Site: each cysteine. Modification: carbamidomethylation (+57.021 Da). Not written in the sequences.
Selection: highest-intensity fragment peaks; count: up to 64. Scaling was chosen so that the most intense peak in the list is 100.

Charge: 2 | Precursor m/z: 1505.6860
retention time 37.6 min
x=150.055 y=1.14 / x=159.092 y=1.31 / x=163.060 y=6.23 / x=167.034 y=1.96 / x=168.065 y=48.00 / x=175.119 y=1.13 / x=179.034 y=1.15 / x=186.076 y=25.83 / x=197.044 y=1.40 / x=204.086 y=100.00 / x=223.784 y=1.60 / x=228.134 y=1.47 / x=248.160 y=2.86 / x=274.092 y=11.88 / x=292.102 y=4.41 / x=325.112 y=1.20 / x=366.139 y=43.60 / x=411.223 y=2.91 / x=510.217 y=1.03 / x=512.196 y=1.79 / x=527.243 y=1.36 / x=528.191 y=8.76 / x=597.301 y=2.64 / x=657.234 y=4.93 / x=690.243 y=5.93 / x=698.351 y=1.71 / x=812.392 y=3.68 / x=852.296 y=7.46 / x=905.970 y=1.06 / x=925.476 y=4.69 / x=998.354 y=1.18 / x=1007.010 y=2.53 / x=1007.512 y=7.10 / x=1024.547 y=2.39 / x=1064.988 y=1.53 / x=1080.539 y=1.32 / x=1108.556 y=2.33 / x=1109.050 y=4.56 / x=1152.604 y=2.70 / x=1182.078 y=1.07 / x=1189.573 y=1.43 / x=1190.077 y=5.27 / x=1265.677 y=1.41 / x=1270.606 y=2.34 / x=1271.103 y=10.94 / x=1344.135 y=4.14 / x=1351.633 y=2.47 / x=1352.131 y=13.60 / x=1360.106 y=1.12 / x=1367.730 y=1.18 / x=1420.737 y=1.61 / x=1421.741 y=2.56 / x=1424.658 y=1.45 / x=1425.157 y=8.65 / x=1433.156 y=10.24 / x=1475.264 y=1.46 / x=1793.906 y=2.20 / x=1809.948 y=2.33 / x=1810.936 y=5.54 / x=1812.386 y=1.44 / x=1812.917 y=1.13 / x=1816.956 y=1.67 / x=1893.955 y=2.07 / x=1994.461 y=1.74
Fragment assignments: 159.092: imm(W), 168.065: oxonium HexNAc-2H2O, 186.076: oxonium HexNAc-H2O, 204.086: oxonium HexNAc, 228.134: b2, 248.160: y2, 366.139: oxonium HexHexNAc, 411.223: y3, 512.196: oxonium HexHexNAcFuc, 527.243: b5-H2O, 528.191: oxonium Hex2HexNAc, 597.301: y4, 698.351: y5, 812.392: y6, 925.476: y7, 1007.010: Y1(2+), 1007.512: y8-NH3, 1024.547: y8, 1108.556: Y2(2+), 1109.050: Y2(2+) M+1, 1152.604: y9, 1189.573: Y3(2+), 1265.677: y10, 1270.606: Y4(2+), 1351.633: Y5(2+), 1809.948: Y0
Candidate peptides:
1) LNDTTLQVLNTWYTK with an N-glycan of about 1200 Da, composition not settled (prob. 90%)
Observed mass: 3009.357 Da

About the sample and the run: Digestion was done with trypsin. MS2 fragmentation method: HCD.